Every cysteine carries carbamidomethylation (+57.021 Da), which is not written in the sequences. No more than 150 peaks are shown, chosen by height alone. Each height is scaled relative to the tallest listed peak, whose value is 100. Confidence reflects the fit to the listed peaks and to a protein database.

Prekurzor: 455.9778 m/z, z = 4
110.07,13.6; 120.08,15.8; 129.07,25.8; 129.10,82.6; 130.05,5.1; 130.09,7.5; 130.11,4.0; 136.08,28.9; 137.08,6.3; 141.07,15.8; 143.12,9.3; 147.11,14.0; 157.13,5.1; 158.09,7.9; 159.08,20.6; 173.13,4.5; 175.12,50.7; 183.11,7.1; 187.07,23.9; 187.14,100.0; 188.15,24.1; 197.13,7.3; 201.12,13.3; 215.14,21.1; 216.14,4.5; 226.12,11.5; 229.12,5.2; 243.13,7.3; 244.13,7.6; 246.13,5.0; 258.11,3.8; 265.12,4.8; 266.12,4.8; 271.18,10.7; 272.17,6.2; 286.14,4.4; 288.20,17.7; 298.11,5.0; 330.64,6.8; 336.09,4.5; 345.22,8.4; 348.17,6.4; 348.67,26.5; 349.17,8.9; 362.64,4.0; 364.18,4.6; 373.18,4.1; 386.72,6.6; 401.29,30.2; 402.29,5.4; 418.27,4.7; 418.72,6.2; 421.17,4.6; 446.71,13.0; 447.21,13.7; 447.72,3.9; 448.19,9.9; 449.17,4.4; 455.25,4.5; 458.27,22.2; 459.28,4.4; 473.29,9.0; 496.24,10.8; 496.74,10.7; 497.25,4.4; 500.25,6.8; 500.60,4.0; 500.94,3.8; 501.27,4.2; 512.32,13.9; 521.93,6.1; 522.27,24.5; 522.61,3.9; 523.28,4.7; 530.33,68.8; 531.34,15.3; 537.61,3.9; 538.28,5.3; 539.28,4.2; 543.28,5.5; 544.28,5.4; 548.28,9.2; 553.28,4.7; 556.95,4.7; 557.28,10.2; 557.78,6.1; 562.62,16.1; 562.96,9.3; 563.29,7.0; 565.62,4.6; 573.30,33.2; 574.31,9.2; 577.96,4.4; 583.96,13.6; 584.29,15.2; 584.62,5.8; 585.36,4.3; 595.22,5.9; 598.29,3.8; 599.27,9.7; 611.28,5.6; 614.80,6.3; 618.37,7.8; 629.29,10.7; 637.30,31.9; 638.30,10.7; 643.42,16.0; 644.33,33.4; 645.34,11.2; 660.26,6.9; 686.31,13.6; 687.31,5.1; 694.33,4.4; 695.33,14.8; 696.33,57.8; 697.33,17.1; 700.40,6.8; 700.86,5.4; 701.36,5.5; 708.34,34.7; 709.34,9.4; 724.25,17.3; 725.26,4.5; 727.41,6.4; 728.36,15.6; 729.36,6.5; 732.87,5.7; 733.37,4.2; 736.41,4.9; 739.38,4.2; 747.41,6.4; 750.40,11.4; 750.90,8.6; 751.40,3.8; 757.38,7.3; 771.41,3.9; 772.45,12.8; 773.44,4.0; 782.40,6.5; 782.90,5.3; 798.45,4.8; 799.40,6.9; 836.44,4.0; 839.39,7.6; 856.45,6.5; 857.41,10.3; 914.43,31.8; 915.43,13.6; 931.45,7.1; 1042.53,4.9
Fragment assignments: 129.07 b2, 158.09 y1-NH3, 175.12 y1, 258.11 b3, 271.18 y2-NH3, 288.20 y2, 386.72 y7-CH4SO^2+, 418.72 y7^2+, 458.27 y4-CH4SO, 459.28 y4-CH4SO isotope, 521.93 y13^3+, 522.27 y4, 523.28 y4 isotope, 548.28 b10-H2O^2+, 557.28 b10^2+, 557.78 b10^2+ isotope, 573.30 y5-CH4SO, 574.31 y5-CH4SO isotope, 583.96 y15^3+, 584.29 y15^3+ isotope, 584.62 y15^3+ 2nd isotope, 637.30 y5, 638.30 y5 isotope, 700.86 y12-CH4SO^2+, 701.36 y12-CH4SO^2+ isotope, 708.34 y6, 709.34 y6 isotope, 732.87 y12^2+, 733.37 y12^2+ isotope, 750.40 y13-CH4SO^2+, 750.90 y13-CH4SO^2+ isotope, 751.40 y13-CH4SO^2+ 2nd isotope, 782.40 y13^2+, 782.90 y13^2+ isotope, 836.44 y7
Top candidate: AGEVERDLDKADSM(ox)IR - 99%
Modified residues: oxidation on M14 | Calculated monoisotopic mass: 1819.8734 Da | Explained intensity: 25% | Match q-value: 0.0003 | From protein: Plectin (PLEC, Q15149) | Position in protein: 572-587 | Neutral mass: 1819.882 Da

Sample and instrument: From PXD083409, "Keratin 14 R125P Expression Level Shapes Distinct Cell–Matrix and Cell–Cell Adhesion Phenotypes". Origin (species): Homo sapiens. Experimental condition: material: integrin adhesion complexes from keratinocytes; time: 72 h culture; extract: DTBP-crosslinked integrin adhesion complex isolation, in-gel trypsin digestion. The protein sample was treated with trypsin for digestion. Acquisition was done on Q Exactive HF.